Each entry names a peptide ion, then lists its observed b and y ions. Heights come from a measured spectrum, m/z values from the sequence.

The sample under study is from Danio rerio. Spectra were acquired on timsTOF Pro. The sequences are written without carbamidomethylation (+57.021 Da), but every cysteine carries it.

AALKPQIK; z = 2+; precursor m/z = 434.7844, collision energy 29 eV
256.166/1 = b_3
260.197/13 = y_2
384.261/3 = b_4
388.255/18 = y_3
481.313/6 = b_5
485.308/100 = y_4
609.372/9 = b_6
613.403/34 = y_5
722.456/2 = b_7
726.487/14 = y_6
797.524/2 = y_7

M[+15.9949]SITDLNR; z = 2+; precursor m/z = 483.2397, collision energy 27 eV
235.075/18 = b_2
289.162/31 = y_2
348.159/34 = b_3
402.246/100 = y_3
449.206/21 = b_4
517.273/27 = y_4
564.233/22 = b_5
618.321/69 = y_5
677.317/18 = b_6
731.405/69 = y_6
818.437/19 = y_7

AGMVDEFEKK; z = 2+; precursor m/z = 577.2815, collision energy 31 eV
260.106/13 = b_3
275.208/18 = y_2
359.175/15 = b_4
404.250/24 = y_3
474.202/22 = b_5
551.319/16 = y_4
603.244/24 = b_6
680.361/38 = y_5
750.313/4 = b_7
795.388/100 = y_6
879.355/15 = b_8
894.457/43 = y_7
1007.450/3 = b_9
1025.497/9 = y_8
1082.519/34 = y_9

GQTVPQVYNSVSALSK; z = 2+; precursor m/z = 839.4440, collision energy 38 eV
287.135/100 = b_3
347.229/50 = y_3
386.203/44 = b_4
418.266/44 = y_4
483.256/58 = b_5
505.298/55 = y_5
604.366/55 = y_6
611.315/12 = b_6
691.398/13 = y_7
710.383/51 = b_7
805.441/55 = y_8
873.446/28 = b_8
968.505/31 = y_9
1067.573/33 = y_10
1074.521/24 = b_10
1173.590/49 = b_11
1195.632/12 = y_11
1292.684/82 = y_12

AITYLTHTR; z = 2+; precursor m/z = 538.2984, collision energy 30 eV
286.176/47 = b_3
413.226/85 = y_3
514.273/100 = y_4
627.357/63 = y_5
790.421/61 = y_6
891.468/20 = y_7
901.478/15 = b_8

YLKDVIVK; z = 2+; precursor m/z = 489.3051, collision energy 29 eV
246.181/15 = y_2
277.155/8 = b_2
359.265/16 = y_3
405.250/11 = b_3
458.334/50 = y_4
520.277/23 = b_4
573.361/32 = y_5
619.345/37 = b_5
701.456/100 = y_6
732.429/20 = b_6
814.540/30 = y_7
831.497/15 = b_7